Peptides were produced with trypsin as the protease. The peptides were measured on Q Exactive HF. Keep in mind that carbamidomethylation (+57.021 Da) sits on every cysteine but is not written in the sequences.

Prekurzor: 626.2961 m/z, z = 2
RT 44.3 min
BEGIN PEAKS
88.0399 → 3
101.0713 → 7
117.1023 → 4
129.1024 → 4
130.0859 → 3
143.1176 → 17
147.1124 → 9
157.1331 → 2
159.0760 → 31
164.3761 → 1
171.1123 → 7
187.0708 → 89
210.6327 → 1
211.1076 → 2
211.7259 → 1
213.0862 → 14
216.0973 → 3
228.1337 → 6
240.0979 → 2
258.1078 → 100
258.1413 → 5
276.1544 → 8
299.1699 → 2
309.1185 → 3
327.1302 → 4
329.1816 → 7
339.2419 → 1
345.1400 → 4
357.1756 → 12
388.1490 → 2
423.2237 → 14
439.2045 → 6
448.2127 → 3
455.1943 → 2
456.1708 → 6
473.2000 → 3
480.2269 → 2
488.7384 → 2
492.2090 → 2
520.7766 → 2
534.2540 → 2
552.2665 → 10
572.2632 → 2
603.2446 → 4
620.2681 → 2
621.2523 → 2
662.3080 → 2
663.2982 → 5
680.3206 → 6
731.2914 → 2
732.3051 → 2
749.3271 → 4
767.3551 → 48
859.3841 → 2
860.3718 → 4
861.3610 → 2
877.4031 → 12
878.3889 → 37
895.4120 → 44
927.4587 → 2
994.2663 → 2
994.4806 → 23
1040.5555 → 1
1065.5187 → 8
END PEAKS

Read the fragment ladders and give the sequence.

The precursor ion at m/z 626.2961 carries charge 2+, so its neutral mass is 1250.578 Da.

y series, C-terminal residue first, counted from water plus a proton (19.018):
y1 147.1124: +128.0946 = K
y2 276.1544: +129.0420 = E
y3 423.2237: +147.0693 = F
y4 552.2665: +129.0428 = E
y5 680.3206: +128.0541 = Q
y6 767.3551: +87.0345 = S
y7 895.4120: +128.0569 = Q
y8 994.4806: +99.0686 = V
y9 1065.5187: +71.0381 = A
Remaining mass between the last y ion and MH+: 186.07 = possibly W, or A + D, or E + G (order not shown)

From the N-terminus, the b series, with one proton (1.007) as its origin:
b? 187.0708: +186.0635 = possibly W, or A + D, or E + G (order not shown)
b? 258.1078: +71.0370 = A
b? 357.1756: +99.0678 = V
b? 572.2632: +215.0876 = possibly N + T, or Q + S (order not shown)

Result: [186.0635 Da]AVQSQEFEK, incomplete where a mass is shown.

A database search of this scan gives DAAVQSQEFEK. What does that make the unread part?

Gap 186.0635 -> DA (186.064)
Calculated mass 1250.578 Da; observed 1250.578 Da.

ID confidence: very strong, 99%
Annotation: 88.0399 (a1), 101.0713 (immonium Q), 129.1024 (y1-H2O), 130.0859 (y1-NH3), 143.1176 (internal-AV-CO), 147.1124 (y1), 159.0760 (a2), 171.1123 (internal-AV), 187.0708 (b2), 216.0973 (internal-QS), 228.1337 (internal-VQ), 240.0979 (b3-H2O), 258.1078 (b3), 258.1413 (y2-H2O), 276.1544 (y2), 299.1699 (internal-AVQ), 327.1302 (internal-SQE-H2O), 329.1816 (a4), 345.1400 (internal-SQE), 357.1756 (b4), 423.2237 (y3), 439.2045 (y7-H2O^2), 448.2127 (y7^2), 473.2000 (internal-QSQE), 488.7384 (y8-H2O^2), 492.2090 (internal-SQEF), 534.2540 (y4-H2O), 552.2665 (y4), 572.2632 (b6), 662.3080 (y5-H2O), 663.2982 (y5-NH3), 680.3206 (y5), 767.3551 (y6), 877.4031 (y7-H2O), 878.3889 (y7-NH3), 895.4120 (y7), 994.4806 (y8), 1065.5187 (y9)